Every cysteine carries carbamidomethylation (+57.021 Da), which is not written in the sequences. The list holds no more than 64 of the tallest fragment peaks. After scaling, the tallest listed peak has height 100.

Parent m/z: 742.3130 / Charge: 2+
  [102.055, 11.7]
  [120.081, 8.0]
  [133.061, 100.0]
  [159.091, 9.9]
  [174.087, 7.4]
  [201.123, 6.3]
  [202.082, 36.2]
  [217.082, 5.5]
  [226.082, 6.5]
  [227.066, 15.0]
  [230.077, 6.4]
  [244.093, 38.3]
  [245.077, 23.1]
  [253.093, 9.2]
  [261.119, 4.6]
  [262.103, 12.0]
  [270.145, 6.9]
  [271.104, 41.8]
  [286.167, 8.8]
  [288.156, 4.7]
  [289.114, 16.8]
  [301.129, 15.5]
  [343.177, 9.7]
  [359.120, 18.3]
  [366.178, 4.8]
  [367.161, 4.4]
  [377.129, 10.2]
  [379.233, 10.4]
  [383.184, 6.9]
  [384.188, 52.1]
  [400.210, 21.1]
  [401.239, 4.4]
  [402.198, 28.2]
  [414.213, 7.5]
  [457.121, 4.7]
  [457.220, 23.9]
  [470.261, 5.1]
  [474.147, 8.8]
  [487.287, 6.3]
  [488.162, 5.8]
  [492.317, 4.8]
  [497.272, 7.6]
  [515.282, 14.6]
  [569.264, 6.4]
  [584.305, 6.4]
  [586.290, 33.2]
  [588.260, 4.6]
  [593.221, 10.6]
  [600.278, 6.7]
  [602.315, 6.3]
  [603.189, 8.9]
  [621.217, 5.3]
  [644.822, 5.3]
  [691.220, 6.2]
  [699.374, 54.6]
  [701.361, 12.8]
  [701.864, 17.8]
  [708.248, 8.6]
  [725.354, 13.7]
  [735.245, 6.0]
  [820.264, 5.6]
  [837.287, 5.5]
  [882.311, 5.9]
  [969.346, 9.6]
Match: NSSLLSFDNEDEN
Match confidence: 99%
Modified residues: none | Molecular formula: C60H90N16O28 | Calculated monoisotopic mass: 1482.6110 Da | Source protein: Uncharacterized protein KIAA1143 (KIAA1143, Q96AT1) | Observed mass: 1482.611 Da | Order not shown by the fragments: N1-S2, D8-E10
Annotated peaks: 102.055 immonium E; 120.081 immonium F; 133.061 y1; 174.087 a2; 201.123 SL internal; 202.082 b2; 230.077 DN internal; 244.093 y2-H2O; 245.077 y2-NH3; 261.119 a3; 262.103 y2; 270.145 SSL-H2O internal; 271.104 b3-H2O; 288.156 SSL internal; 289.114 b3; 359.120 y3-H2O; 377.129 y3; 384.188 b4-H2O; 401.239 SSLL internal; 402.198 b4; 474.147 DNED internal; 487.287 a5; 488.162 y4-H2O; 497.272 b5-H2O; 515.282 b5; 584.305 b6-H2O; 602.315 b6; 603.189 y5-NH3; 735.245 y6; 882.311 y7; 969.346 y8

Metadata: Sample origin: Homo sapiens. Sample conditions: material: cells; strain: 143B.TK- and its rho0 derivative (mixed); method: SILAC labelling, Q Exactive; silac mix: rho0 cells versus parental 143B.TK- cells. Fragmentation was carried out by HCD.